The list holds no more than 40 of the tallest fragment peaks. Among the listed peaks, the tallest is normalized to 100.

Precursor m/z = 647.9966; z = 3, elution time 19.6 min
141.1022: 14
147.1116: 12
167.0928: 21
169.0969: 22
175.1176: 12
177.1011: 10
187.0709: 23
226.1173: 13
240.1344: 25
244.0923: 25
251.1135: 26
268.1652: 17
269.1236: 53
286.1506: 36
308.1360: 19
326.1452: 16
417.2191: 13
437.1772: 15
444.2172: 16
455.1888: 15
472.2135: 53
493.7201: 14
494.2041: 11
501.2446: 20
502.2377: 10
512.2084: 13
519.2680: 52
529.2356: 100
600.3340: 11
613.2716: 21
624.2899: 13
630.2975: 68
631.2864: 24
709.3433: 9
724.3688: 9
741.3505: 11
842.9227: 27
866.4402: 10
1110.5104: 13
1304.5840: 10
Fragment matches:
169.0969,b3-H2O++
175.1176,y1+
240.1344,b2-H2O+
624.2899,y10++
709.3433,y12++
724.3688,y5+
842.9227,y15++
866.4402,y7+
1110.5104,y9+
1304.5840,y11+
Candidates: {"EKPAVLGHDEAAYSK(cam)NR": "70%"}
Measured neutral mass: 1940.968 Da

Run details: Sample from Escherichia coli. Proteolytic enzyme: trypsin. Peptides were fragmented with HCD and the spectra were recorded on Q Exactive.